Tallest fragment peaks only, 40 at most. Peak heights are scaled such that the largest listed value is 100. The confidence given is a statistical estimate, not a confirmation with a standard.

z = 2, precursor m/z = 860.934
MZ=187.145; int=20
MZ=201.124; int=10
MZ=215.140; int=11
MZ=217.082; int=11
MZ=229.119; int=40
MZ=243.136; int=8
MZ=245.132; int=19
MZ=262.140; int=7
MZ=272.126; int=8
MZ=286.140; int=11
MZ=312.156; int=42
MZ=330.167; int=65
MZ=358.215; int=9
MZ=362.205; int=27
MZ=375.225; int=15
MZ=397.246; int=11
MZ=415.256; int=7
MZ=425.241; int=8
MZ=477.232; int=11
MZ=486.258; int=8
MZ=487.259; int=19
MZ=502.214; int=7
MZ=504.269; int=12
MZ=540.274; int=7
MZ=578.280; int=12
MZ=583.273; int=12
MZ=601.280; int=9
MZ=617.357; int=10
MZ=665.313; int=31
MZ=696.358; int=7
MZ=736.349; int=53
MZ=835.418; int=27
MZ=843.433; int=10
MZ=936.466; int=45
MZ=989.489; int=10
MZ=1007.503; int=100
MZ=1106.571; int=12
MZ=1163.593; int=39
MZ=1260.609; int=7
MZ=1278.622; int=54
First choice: LDTIN(deam)GVATVASTDGSAK (0.99)
Explained intensity: 81%
Bond coverage: 13 of 17
Neutral mass: 1719.853 Da
Order not fixed by the main ion series: L1-D2, G15-K18
Fragment matches:
187.145  int. TI-CO
201.124  a2
215.140  int. TI
217.082  int. DT
229.119  b2
272.126  int. N(deam)GV
286.140  int. IN(deam)G
312.156  b3-H2O
330.167  b3
362.205  y4
425.241  b4-H2O
477.232  y5
540.274  b5-H2O
578.280  y6
665.313  y7
696.358  y15^2+
736.349  y8
835.418  y9
936.466  y10
989.489  y11-H2O
1007.503  y11
1106.571  y12
1163.593  y13
1260.609  y14-H2O
1278.622  y14

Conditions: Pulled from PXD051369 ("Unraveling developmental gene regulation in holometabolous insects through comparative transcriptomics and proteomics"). organism=Bombyx mori. Digestion enzyme: trypsin. Mass spectrometer: Orbitrap Exploris 480. Fragmentation method: HCD.